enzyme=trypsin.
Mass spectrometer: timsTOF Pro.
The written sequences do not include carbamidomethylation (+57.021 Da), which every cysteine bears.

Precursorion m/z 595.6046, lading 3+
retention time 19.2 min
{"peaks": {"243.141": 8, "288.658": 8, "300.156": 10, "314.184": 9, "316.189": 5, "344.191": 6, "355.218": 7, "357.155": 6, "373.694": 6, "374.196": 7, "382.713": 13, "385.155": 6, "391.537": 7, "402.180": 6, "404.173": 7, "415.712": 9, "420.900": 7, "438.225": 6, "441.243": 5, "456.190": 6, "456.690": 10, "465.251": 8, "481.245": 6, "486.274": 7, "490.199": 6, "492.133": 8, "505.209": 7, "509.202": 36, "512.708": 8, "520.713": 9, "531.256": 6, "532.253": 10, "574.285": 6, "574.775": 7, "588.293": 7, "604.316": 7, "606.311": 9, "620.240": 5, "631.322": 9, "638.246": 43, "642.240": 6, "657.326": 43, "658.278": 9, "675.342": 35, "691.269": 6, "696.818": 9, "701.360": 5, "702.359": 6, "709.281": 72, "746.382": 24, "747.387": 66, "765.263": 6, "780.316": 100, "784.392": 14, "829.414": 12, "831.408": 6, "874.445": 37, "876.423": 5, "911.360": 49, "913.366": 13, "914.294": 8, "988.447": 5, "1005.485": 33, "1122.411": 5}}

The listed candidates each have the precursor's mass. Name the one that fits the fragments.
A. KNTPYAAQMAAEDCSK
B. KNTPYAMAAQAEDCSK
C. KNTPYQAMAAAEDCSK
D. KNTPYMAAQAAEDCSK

KNTPYAAQMAAEDCSK, labeled A. Count of matched b and y ions: 16 for A, 9 for B, 10 for C and 10 for D.

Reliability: 99%
Peaks accounted for: 780.316 y7 | 709.281 y6 | 911.360 y8 | 638.246 y5 | 657.326 b6-18 | 874.445 b8 | 509.202 y4 | 675.342 b6 | 1005.485 b9 | 746.382 b7 | 243.141 b2 | 604.316 b5 | 531.256 internal-PYAAQ | 373.694 b7(2+) | 402.180 internal-AAQM | 456.190 y8(2+) | 344.191 b3 | 574.285 b11(2+) | 691.269 y6-18 | 441.243 b4 | 988.447 b9-17 | 620.240 y5-18